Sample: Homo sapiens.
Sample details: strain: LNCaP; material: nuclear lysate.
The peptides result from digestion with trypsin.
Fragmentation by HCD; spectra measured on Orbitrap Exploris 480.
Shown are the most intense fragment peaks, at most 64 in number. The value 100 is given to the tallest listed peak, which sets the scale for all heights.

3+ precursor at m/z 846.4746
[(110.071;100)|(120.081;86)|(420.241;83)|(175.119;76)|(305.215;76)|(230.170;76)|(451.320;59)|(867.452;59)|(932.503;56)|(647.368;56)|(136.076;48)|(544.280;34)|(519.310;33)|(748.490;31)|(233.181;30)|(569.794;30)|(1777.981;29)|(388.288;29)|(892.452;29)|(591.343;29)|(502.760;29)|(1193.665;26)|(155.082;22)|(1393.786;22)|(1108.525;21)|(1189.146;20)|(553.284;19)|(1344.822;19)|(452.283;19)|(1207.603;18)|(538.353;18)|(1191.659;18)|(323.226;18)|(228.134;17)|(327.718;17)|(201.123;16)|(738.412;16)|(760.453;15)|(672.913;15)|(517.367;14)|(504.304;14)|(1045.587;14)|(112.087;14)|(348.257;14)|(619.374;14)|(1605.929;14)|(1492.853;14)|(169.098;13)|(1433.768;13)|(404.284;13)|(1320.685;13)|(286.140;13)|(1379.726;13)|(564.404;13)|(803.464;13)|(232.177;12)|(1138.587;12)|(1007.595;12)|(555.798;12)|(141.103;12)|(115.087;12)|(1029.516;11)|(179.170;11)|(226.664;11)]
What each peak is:
imm(R-NH3): 112.09
internal IGD: 286.14
cleaved tag: 305.22
b1: 420.24
y1: 451.32
y6(2+): 504.30
b2: 519.31
y2: 538.35
a3: 619.37
b3: 647.37
y11-NH3(2+): 738.41
y4: 748.49
b4: 760.45
y12(2+): 803.46
b6: 932.50
y6: 1007.60
b7: 1045.59
y8: 1193.67
y10: 1393.79
y11: 1492.85
y12: 1605.93
y14: 1777.98
Proposed peptide: [TMTpro]-DVQIGDIVTVGECRPLSK[TMTpro] (99%)
Mods: a TMTpro tag on the N-terminus and a TMTpro tag on K18
Precursor mass error: -6.3 ppm
Explained intensity: 37%
Bond coverage: 12 of 17
Protein: Small ribosomal subunit protein uS17 (RPS11, P62280)
Organism: Homo sapiens